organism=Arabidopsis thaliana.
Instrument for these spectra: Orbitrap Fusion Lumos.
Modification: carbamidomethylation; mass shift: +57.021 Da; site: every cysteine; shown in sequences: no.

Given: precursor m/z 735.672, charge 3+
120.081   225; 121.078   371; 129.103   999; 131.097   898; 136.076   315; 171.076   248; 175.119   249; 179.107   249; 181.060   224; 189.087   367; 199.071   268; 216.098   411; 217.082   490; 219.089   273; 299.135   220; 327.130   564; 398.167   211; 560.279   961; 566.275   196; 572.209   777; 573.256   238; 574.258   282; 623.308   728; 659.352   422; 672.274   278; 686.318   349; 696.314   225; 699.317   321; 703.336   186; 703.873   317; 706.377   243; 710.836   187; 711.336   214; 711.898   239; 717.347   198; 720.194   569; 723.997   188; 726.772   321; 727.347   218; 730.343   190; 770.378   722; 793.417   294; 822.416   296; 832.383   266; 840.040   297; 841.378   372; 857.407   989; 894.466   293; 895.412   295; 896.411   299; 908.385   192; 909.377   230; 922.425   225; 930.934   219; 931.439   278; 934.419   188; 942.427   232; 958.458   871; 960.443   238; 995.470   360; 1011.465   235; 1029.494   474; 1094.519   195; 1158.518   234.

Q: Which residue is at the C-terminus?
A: It is lysine (K).

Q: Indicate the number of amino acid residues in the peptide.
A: Number of residues: 22.

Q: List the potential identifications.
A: ESGAAGNKGSTSEATSFSEM[Oxidation]LK (99%)

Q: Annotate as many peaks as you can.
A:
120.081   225 imm. F; 121.078   371 unassigned; 129.103   999 y1-18; 131.097   898 unassigned; 136.076   315 unassigned; 171.076   248 unassigned; 175.119   249 unassigned; 179.107   249 unassigned; 181.060   224 unassigned; 189.087   367 a2; 199.071   268 b2-18; 216.098   411 int(SGA); 217.082   490 b2; 219.089   273 unassigned; 299.135   220 unassigned; 327.130   564 b4-18; 398.167   211 b5-18; 560.279   961 unassigned; 566.275   196 unassigned; 572.209   777 unassigned; 573.256   238 unassigned; 574.258   282 unassigned; 623.308   728 y5; 659.352   422 unassigned; 672.274   278 unassigned; 686.318   349 unassigned; 696.314   225 unassigned; 699.317   321 unassigned; 703.336   186 unassigned; 703.873   317 unassigned; 706.377   243 y6-64; 710.836   187 unassigned; 711.336   214 unassigned; 711.898   239 unassigned; 717.347   198 unassigned; 720.194   569 unassigned; 723.997   188 unassigned; 726.772   321 unassigned; 727.347   218 unassigned; 730.343   190 unassigned; 770.378   722 y6; 793.417   294 y7-64; 822.416   296 unassigned; 832.383   266 unassigned; 840.040   297 unassigned; 841.378   372 b10-18; 857.407   989 y7; 894.466   293 y8-64; 895.412   295 y17^2+; 896.411   299 unassigned; 908.385   192 unassigned; 909.377   230 unassigned; 922.425   225 y18-17^2+; 930.934   219 y18^2+; 931.439   278 y18^2+ isotope; 934.419   188 unassigned; 942.427   232 b11-18; 958.458   871 y8; 960.443   238 b11; 995.470   360 unassigned; 1011.465   235 unassigned; 1029.494   474 y9; 1094.519   195 unassigned; 1158.518   234 unassigned.

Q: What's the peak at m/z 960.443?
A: Assignment for m/z 960.443: b11, i.e. the first 11 residues (ESGAAGNKGST), charge 1+.

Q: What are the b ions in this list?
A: b2 and b11.